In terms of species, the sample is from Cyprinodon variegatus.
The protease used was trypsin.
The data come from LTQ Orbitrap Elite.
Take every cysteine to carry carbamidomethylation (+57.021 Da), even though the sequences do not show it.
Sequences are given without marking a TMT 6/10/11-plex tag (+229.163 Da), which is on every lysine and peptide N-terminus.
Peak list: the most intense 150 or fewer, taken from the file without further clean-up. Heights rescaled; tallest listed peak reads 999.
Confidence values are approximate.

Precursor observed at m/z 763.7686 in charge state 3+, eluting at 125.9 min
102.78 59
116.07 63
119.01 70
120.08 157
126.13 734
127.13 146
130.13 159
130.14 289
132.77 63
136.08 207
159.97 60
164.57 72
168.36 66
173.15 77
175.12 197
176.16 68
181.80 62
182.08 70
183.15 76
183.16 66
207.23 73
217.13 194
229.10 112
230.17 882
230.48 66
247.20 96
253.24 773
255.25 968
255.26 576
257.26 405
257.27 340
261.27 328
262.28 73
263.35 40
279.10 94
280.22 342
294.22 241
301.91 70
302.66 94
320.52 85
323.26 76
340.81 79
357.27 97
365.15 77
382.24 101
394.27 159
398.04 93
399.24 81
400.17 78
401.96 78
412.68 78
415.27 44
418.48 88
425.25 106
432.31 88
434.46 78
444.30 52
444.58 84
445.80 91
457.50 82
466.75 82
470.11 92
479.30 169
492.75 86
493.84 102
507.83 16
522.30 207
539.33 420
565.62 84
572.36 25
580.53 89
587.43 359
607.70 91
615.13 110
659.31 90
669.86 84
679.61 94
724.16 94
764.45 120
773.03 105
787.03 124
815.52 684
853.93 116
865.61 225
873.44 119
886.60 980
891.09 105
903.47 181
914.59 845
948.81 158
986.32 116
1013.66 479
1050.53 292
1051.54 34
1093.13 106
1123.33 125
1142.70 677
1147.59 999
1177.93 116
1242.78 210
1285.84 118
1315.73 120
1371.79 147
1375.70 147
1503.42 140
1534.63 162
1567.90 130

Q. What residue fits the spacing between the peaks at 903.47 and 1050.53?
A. A difference of 147.06 is observed; it matches phenylalanine (F), residue mass 147.07.

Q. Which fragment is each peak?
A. 175.12 y1 +R, 539.33 y5, 903.47 y8 +SNY, 1050.53 y9 +F, 1147.59 y10 +P, 1375.70 y12 +VE, 587.43 b1 +K, 294.22 b1²⁺, 815.52 b3 +PM, 914.59 b4 +V, 1013.66 b5 +V, 1142.70 b6 +E, 425.25 y4-NH3, 522.30 y5-NH3, 886.60 a4, 365.15 int(SNY), 120.08 Imm-F, 136.08 Imm-Y, 230.17 cleaved tag, 126.13 reporter ion, 127.13 reporter ion, 130.13 reporter ion, 130.14 reporter ion, 1051.54 y9+i

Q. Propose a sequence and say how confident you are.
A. KPMVVEPFSNYPPLGR (prob. 99%)

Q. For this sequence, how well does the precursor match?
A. Theory gives m/z 763.7658; the error is then +3.6 ppm.